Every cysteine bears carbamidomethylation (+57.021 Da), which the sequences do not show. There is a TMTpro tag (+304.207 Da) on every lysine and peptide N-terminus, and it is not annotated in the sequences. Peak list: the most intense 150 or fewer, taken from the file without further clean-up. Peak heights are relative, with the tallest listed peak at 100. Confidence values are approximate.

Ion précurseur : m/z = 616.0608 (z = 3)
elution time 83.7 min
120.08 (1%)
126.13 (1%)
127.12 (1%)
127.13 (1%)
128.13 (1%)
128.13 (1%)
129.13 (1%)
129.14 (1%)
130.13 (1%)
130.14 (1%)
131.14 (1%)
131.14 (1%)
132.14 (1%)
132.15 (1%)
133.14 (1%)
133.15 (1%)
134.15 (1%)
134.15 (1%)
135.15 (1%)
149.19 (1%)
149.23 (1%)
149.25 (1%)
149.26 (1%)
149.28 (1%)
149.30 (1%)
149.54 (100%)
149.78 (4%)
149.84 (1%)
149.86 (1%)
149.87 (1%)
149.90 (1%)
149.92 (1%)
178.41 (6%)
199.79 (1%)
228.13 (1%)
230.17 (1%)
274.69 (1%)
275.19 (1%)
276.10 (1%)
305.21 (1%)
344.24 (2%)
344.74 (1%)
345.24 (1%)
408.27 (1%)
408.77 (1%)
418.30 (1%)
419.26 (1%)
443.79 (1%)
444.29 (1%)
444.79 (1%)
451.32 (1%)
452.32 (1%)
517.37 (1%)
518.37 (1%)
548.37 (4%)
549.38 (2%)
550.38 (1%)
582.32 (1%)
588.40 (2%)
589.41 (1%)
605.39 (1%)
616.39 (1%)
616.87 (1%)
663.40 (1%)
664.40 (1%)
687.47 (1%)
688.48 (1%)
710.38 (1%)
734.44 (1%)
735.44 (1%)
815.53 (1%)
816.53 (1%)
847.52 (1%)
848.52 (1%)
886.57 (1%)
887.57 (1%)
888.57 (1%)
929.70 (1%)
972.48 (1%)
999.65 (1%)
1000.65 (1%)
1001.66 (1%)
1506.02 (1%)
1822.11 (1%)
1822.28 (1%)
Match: IVAVQAIIADPK
P(correct): 90%
PTMs: only the fixed ones
Molecular formula: C73[13C]14H150N16[15N]4O22
Share of listed intensity explained: 20%
Bonds covered: 11 of 11
Source protein: RNA transcription, translation and transport factor protein (RTRAF, Q9Y224)
Taxon: Homo sapiens
Precursor neutral mass: 1845.161 Da
Specificity: one end was not made by the enzyme
Order not shown by the fragments: none
Ions assigned: y2 at 548.37, b3 at 588.40, y2 isotope at 549.38, b4 at 687.47, b3 isotope at 589.41, y1 at 451.32, b6 isotope at 887.57, b6 at 886.57, y2^2 at 274.69, b4 isotope at 688.48, reporter at 128.13, reporter at 132.14, reporter at 130.14, reporter at 132.15, reporter at 131.14, reporter at 133.14, b2 at 517.37, reporter at 134.15, reporter at 129.14, reporter at 129.13, reporter at 135.15, reporter at 128.13, reporter at 126.13, reporter at 131.14, reporter at 127.13, reporter at 133.15, b1 at 418.30, reporter at 134.15, reporter at 127.12, y3 at 663.40, b5 at 815.53, reporter at 130.13, y1 isotope at 452.32, b6 2nd isotope at 888.57, y2^2 isotope at 275.19, y2 2nd isotope at 550.38, y4 at 734.44, b7 isotope at 1000.65, b2 isotope at 518.37, b7 at 999.65, b7 2nd isotope at 1001.66, y5 at 847.52, y3 isotope at 664.40, intact tag at 305.21

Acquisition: Sample: Homo sapiens. Conditions of this sample: strain: HCT116; material: cell lysate; extract: soluble fraction after 48-58 °C heat gradient; multiplexed treatments: water control, O-acetyl-ADP-ribose, ADP-ribose, nicotinamide, NAD, AMP (1 mM each). The protein sample was treated with trypsin for digestion. Mass spectrometer Orbitrap Fusion Lumos, fragmentation HCD.